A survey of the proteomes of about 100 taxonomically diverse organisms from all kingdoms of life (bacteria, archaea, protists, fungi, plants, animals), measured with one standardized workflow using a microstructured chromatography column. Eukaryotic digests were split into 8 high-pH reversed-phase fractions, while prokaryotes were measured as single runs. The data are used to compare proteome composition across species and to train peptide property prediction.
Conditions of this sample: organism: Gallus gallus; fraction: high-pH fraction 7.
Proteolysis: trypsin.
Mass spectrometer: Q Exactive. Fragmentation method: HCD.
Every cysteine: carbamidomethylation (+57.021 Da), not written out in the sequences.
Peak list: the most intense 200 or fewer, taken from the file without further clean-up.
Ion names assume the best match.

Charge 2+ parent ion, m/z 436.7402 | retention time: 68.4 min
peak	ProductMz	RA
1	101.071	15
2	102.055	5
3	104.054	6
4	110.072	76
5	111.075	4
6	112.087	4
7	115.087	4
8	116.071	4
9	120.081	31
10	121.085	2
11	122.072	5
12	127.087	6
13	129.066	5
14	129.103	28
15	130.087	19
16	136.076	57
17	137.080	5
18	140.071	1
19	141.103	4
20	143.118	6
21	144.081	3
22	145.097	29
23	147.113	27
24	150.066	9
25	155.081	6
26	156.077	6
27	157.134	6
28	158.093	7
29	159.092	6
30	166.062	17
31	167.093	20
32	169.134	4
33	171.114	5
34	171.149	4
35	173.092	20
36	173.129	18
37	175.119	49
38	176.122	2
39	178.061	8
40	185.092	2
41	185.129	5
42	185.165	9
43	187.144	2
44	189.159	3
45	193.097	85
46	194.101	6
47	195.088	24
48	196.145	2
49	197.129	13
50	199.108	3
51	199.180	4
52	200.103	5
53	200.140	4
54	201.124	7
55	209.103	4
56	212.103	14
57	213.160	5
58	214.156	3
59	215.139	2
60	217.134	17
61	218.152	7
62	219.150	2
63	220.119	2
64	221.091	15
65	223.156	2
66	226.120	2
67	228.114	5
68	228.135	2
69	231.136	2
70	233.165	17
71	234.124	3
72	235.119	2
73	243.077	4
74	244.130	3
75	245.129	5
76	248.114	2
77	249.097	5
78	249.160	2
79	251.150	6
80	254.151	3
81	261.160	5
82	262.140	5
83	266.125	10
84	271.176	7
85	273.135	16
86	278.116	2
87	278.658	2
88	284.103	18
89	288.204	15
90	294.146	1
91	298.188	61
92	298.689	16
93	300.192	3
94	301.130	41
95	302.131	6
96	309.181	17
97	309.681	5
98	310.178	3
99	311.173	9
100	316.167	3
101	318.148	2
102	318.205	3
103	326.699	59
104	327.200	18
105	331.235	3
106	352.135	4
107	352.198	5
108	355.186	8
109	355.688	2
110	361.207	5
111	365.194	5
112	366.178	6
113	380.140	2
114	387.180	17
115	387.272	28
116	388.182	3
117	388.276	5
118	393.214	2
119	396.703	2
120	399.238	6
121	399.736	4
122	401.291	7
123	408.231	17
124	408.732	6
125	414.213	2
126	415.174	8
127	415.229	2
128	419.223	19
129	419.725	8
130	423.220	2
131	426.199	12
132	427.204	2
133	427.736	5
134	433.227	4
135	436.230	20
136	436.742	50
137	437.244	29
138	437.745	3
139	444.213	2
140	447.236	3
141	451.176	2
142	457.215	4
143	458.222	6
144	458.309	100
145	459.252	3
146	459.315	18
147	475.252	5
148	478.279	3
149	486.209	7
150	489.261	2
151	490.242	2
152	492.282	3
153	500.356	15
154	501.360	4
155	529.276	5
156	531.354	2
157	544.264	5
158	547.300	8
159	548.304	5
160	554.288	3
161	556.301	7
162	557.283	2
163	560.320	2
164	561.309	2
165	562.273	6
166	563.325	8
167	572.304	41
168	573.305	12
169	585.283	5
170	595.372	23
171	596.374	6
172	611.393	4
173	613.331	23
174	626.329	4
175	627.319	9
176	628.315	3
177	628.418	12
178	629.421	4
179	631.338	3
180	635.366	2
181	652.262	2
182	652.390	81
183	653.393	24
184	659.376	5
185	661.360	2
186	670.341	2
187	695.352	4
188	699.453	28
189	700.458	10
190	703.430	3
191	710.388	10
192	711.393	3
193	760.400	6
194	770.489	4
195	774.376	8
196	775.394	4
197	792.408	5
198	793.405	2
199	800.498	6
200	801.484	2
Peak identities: y(4)+ at 458.309, a(2)+ at 193.097, y(6)+ at 652.390, imm(H) at 110.072, y(5)++ at 298.188, y(6)++ at 326.699, imm(Y) at 136.076, parent++ at 436.742, y(1)+ at 175.119, parent++ 13C at 437.244, y(3)+ at 387.272, internal GH at 195.088, y(6)+ 13C at 653.393, y(5)+ at 595.372, internal GH-CO at 167.093, y(6)++ 13C at 327.200, y(4)+ 13C at 459.315, a(4)+ at 387.180, y(7)++ at 408.231, y(5)++ 13C at 298.689, y(2)+ at 288.204, b(2)+ at 221.091, internal GHA at 266.125, internal VL-CO at 185.165, b(4)+ at 415.174, y(1)-NH3+ at 158.093, y(2)-NH3+ at 271.176, b(5)+ at 486.209, internal AV-CO at 143.118, a(2)+ 13C at 194.101, y(7)++ 13C at 408.732, y(5)+ 13C at 596.374, internal AV at 171.114, b(6)+ at 585.283, internal VL at 213.160, internal GHAV at 365.194, y(3)+ 13C at 388.276, parent-H2O++ at 427.736, imm(Y) 13C at 137.080, internal HA at 209.103, imm(R-NH3) at 112.087, imm(H) 13C at 111.075, parent++ 13C2 at 437.745, a(4)+ 13C at 388.182, y(1)+ 13C at 176.122, a(6)+ at 557.283, b(3)+ at 278.116, y(6)-NH3+ at 635.366
Rank 1: GYGHAVLR
Estimated confidence: 99%
PTMs: none
Calculated mass: 871.4664 Da
Mass error: -0.7 ppm
Share of listed intensity explained: 49%
Specificity: one end was not made by the enzyme
Stretches of unproven order: none